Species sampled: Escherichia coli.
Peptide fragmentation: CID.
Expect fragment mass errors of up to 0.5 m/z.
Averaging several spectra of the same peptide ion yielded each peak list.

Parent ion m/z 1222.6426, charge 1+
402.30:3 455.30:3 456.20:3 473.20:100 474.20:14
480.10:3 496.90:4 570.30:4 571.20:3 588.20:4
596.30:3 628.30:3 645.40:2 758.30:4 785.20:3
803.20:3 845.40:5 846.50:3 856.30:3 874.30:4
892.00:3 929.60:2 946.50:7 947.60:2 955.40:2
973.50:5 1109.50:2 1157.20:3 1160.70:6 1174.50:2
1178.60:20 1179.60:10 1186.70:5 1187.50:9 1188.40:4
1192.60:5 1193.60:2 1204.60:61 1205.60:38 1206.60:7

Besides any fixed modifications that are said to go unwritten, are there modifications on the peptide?
No modifications to list.

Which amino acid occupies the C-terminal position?
Arginine (R).

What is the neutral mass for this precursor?
Multiplying (m/z − 1.00728) by 1 gives a neutral mass of 1221.635 Da.

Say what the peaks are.
473.20,y5
1204.60,parent-H2O
474.20,y5+i

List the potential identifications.
LYTSLGDAAVGR - near certain, 99%

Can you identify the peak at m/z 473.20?
m/z 473.20 = y5; the last 5 residues (AAVGR), charge 1+.